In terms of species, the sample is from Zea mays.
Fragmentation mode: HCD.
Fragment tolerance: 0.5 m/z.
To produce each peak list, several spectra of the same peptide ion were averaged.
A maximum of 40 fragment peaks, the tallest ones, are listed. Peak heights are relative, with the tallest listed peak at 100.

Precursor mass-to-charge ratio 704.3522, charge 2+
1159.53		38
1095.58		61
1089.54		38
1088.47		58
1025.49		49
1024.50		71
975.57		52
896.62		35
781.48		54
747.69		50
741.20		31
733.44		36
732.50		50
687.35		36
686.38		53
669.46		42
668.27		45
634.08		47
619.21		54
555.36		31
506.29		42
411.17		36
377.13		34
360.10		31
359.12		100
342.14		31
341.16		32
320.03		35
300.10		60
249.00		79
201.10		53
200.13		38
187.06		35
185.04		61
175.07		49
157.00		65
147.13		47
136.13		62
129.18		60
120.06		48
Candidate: M[Oxidation]TAGADILLM[Oxidation]PSR - 99%
Modifications: oxidation on M1 and oxidation on M10 | Intensity explained: 37% | Bonds covered: 8 of 12 | Residues whose order the peaks leave open: M1-T2, A5-I7, P11-S12
Fragment ions: 175.07 y1, 359.12 y3, 506.29 y4, 619.21 y5, 732.50 y6, 1088.47 y10, 1159.53 y11, 249.00 b2, 320.03 b3, 377.13 b4, 157.00 y1-H2O, 120.06 a1, 360.10 y3 M+1, 1089.54 y10 M+1